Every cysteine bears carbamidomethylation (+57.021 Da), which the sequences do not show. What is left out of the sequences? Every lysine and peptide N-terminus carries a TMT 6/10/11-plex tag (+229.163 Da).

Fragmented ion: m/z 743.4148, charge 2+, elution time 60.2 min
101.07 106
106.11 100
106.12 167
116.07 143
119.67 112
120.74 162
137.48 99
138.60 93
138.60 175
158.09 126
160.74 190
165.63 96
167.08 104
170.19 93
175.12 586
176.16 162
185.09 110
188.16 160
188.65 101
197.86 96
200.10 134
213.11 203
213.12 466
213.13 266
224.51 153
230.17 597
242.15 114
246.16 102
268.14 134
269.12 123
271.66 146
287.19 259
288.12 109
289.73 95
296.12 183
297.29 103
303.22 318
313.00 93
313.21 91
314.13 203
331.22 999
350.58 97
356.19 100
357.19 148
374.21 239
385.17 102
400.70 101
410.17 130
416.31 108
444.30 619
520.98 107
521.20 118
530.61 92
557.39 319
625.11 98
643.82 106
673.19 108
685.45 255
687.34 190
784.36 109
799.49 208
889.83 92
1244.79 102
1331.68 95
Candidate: TIIQNPSEAQR
Confidence: near certain
PTMs: only the fixed ones; Theoretical neutral mass: 1484.8150 Da; Precursor error: +0.0 ppm; Explained intensity: 49%; Precursor neutral mass: 1484.815 Da
Annotated peaks: 175.12 -> y(1) +R, 374.21 -> y(3) +AQ, 687.34 -> y(6) +PSE, 331.22 -> b(1) +T, 444.30 -> b(2) +I, 557.39 -> b(3) +I, 685.45 -> b(4) +Q, 799.49 -> b(5) +N, 158.09 -> y(1)-NH3, 357.19 -> y(3)-NH3, 784.36 -> y(7)-NH3, 303.22 -> a(1), 416.31 -> a(2), 288.12 -> SEA internal, 296.12 -> PSE-H2O internal, 314.13 -> PSE internal, 356.19 -> IQN internal, 385.17 -> PSEA internal, 101.07 -> Q immonium, 230.17 -> whole tag

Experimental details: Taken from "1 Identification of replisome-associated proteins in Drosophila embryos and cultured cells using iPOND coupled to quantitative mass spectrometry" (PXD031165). Sample source (organism): Drosophila melanogaster. Conditions of this sample: material: whole embryos; time: 3-5 h after egg laying (post-MZT); extract: iPOND streptavidin pull-down of EdU-labelled nascent chromatin; multiplexed conditions: EdU pulse and thymidine chase replicates. Digestion enzyme: trypsin. The method of fragmentation was HCD.